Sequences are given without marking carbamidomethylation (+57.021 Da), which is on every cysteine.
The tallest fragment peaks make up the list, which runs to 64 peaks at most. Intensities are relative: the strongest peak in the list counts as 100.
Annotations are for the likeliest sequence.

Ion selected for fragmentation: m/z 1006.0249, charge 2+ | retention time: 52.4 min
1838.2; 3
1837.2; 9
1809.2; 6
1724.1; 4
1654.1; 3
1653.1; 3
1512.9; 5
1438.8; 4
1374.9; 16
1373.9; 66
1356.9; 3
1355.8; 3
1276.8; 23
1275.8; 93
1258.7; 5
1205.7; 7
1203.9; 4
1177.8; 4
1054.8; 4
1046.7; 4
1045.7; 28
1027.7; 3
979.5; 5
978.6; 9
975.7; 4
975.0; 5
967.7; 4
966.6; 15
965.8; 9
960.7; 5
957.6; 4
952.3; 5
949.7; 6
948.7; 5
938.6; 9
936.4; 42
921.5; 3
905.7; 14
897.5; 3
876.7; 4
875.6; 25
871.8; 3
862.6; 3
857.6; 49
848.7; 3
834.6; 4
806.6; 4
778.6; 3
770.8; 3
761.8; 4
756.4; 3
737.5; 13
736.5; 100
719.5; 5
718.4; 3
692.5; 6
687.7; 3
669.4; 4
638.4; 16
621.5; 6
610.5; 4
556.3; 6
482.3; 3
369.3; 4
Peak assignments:
  736.5 y6+
  1045.7 y9+ +PPD
  1205.7 y10+ +C
  1276.8 y11+ +A
  1373.9 y12+ +P
  687.7 y12++
  857.6 y15++ +ALR
  957.6 y17++ +AE
  369.3 b4+
  482.3 b5+ +L
  638.4 b6+ +R
  806.6 b8+ +PA
  966.6 b9+ +C
  1275.8 b12+ +PPD
  1438.8 b13+ +Y
  1653.1 b15+ +TL
  1724.1 b16+ +A
  1837.2 b17+ +L
  719.5 y6-NH3+
  834.6 y7-NH3+
  1027.7 y9-H2O+
  1355.8 y12-H2O+
  1356.9 y12-NH3+
  1512.9 y13-NH3+
  621.5 b6-NH3+
  718.4 b7-NH3+
  949.7 b9-NH3+
  610.5 a6+
  778.6 a8+
  938.6 a9+
  737.5 y6+ isotope
  967.7 b9+ isotope
  1374.9 y12+ isotope
  1654.1 b15+ isotope
  1838.2 b17+ isotope
Match: PAEALRPACPPDYTLALR - very strong
Modifications: only the fixed ones | Monoisotopic mass: 2010.0357 Da | Error: -0.2 ppm | Bonds covered: 13 of 17 | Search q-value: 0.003 | Neutral mass: 2010.035 Da | Specificity: one end was not made by the enzyme | Order not shown by the fragments: A2-E3, P10-D12, T14-L15

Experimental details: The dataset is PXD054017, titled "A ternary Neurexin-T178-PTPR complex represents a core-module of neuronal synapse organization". The study covers Mus musculus and Rattus norvegicus. The sample: material: brain membrane fraction; treatment: affinity purification with anti-NLGN2; method: Orbitrap Elite, CID top10. Proteolytic enzyme: trypsin. Fragments were measured at unit resolution, so match them within 0.5 m/z.